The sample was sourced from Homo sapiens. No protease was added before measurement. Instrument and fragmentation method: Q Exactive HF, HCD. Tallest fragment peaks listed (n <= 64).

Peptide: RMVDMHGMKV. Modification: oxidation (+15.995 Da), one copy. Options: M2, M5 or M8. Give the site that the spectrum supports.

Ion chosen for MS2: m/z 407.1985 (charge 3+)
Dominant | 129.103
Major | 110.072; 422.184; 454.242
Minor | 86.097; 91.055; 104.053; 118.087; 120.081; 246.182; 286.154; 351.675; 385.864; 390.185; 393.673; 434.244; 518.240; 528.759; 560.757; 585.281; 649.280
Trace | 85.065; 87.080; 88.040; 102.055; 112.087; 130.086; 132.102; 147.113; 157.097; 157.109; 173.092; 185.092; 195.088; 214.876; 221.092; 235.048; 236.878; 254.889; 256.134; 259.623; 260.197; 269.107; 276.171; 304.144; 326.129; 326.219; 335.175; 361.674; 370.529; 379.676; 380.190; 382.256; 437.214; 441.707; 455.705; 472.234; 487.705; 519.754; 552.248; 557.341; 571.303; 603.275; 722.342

Site = M2; peptide = RM[+15.9949]VDMHGMKV. When tested against b2 at 304.144, y6(2+) at 351.675 and b4 at 518.240, the placement at M2 holds and the placement at M5 does not. It is M2, and not M8, that fits y5(2+) at 286.154, b7(2+) at 422.184 and b4 at 518.240.

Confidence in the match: very strong, 99%
What each peak is:
110.072 → imm. H
454.242 → b4-CH4SO
422.184 → b7(2+)
518.240 → b4
118.087 → y1
286.154 → y5(2+)
585.281 → b5-CH4SO
104.053 → imm. M
649.280 → b5
393.673 → b6(2+)
351.675 → y6(2+)
434.244 → y4
246.182 → y2
385.864 → precursor-CH4SO(3+)
326.129 → internal MHG
571.303 → y5
88.040 → imm. D
487.705 → b8(2+)
112.087 → imm. R-NH3
722.342 → b6-CH4SO
304.144 → b2
259.623 → b4(2+)